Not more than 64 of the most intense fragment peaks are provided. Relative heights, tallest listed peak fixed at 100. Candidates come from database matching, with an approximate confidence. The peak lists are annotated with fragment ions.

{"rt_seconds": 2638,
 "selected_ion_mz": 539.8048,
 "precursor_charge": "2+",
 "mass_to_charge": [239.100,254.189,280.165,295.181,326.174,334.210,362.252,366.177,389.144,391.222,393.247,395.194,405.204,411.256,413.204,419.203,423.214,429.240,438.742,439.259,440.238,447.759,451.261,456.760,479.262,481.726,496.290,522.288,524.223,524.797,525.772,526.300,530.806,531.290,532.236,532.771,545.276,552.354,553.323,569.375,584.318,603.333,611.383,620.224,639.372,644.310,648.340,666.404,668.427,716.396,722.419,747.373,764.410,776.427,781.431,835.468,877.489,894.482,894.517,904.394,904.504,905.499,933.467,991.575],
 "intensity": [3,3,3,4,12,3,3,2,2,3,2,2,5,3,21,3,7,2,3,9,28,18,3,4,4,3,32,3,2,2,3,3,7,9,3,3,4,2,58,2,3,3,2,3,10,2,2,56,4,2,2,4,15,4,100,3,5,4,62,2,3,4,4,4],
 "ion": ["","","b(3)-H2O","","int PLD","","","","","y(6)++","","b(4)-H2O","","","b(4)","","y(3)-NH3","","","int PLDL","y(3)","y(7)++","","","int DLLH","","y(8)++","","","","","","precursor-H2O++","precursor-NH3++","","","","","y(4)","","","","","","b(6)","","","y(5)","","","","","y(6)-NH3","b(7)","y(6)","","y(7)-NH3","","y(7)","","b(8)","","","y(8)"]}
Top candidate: SPLDLLHQR, 65% / SPIDLLHQR, 35%
Mass alone cannot separate the I and L versions.
Neutral mass: 1077.595 Da

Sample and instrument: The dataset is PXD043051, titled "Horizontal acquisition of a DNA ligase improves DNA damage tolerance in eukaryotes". This sample is of Adineta vaga origin. Recorded for this sample: material: whole animal soluble protein extract. Protease: trypsin. Tandem mass spectra were obtained on timsTOF Pro.